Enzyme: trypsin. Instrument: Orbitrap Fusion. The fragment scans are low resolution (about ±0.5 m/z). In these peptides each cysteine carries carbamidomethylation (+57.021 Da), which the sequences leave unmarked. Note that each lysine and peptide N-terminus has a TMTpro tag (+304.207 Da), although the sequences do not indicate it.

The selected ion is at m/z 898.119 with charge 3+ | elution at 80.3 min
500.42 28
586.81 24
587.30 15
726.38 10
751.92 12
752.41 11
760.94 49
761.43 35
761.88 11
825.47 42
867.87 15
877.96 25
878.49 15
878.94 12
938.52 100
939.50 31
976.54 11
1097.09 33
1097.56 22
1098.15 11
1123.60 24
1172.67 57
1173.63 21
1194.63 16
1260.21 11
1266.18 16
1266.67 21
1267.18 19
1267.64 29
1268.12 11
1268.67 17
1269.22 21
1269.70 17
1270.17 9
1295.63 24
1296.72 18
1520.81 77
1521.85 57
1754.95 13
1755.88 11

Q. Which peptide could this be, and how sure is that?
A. CTCVLPHPQTAFCNSDLVIR
Certainty: 99%

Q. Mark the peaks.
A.
500.42 → y4+
976.54 → y8+
1123.60 → y9+
1194.63 → y10+
1295.63 → y11+
1520.81 → y13+
760.94 → y13++
1754.95 → y15+
877.96 → y15++
726.38 → b3+
825.47 → b4+
938.52 → b5+
1172.67 → b7+
586.81 → b7++
1269.70 → b8+
1097.09 → b16++
751.92 → y13-H2O++
939.50 → b5+ iso1
1173.63 → b7+ iso1
1296.72 → y11+ iso1
1521.85 → y13+ iso1
1755.88 → y15+ iso1

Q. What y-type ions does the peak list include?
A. y4, y8, y9, y10, y11, y13 and y15.